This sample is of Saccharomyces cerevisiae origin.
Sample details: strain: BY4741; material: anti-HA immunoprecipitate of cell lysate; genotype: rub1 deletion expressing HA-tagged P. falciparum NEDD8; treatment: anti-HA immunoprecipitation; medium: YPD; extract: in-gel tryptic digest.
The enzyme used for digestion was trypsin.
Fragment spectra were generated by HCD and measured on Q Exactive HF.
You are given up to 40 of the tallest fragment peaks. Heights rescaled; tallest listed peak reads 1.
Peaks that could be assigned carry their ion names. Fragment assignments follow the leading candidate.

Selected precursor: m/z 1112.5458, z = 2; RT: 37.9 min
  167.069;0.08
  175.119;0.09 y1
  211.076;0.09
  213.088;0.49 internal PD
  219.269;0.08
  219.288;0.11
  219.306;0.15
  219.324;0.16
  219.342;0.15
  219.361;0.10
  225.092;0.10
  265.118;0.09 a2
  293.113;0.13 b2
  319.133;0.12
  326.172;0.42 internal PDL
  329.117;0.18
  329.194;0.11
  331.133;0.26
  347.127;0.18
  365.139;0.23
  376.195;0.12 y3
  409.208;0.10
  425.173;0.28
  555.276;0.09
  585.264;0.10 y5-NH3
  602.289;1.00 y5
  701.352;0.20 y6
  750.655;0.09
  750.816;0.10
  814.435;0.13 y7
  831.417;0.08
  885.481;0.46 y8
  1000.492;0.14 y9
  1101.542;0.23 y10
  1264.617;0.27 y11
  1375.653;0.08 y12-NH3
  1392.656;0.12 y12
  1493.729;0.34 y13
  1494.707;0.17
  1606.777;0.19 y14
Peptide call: YEPDLLTQYTDALVPENSR [high]
Modifications: none; Theoretical neutral mass: 2223.0695 Da; Precursor error: +3.4 ppm; Matched intensity: 60%; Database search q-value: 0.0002; Protein: A-factor-processing enzyme (STE23, Q06010); Residues: 470-488